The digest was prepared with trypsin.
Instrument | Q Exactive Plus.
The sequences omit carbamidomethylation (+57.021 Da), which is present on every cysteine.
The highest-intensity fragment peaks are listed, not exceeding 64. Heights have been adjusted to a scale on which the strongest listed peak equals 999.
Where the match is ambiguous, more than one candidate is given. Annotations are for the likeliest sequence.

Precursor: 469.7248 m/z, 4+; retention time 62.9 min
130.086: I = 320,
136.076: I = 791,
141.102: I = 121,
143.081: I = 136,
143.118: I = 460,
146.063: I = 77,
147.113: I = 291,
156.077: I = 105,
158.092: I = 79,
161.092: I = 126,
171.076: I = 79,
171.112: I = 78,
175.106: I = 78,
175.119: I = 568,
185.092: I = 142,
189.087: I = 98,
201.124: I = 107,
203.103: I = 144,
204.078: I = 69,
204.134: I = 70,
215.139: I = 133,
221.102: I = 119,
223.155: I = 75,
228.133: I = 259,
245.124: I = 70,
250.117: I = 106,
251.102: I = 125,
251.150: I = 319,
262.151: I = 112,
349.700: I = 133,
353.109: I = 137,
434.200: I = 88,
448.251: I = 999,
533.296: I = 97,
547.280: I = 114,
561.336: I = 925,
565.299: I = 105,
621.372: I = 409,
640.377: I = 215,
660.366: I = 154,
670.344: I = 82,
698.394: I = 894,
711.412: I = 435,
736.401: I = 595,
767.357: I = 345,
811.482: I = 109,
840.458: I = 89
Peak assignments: 175.119: y1, 262.151: y2, 448.251: y4, 561.336: y5, 698.394: y6, 349.700: y6^2+, 811.482: y7, 189.087: b2, 158.092: y1-NH3, 245.124: y2-NH3, 171.076: b2-H2O, 161.092: a2, 201.124: internal LS, 223.155: internal LH-CO, 251.150: internal LH, 136.076: imm(Y)
Leading candidate: STM[Oxidation]HNSNNYLHLSVSR
Reliability: leaning
Runners-up: STMH[Oxidation]NSNNYLHLSVSR (doubtful)
The site of the modification is ambiguous.
Neutral mass: 1874.870 Da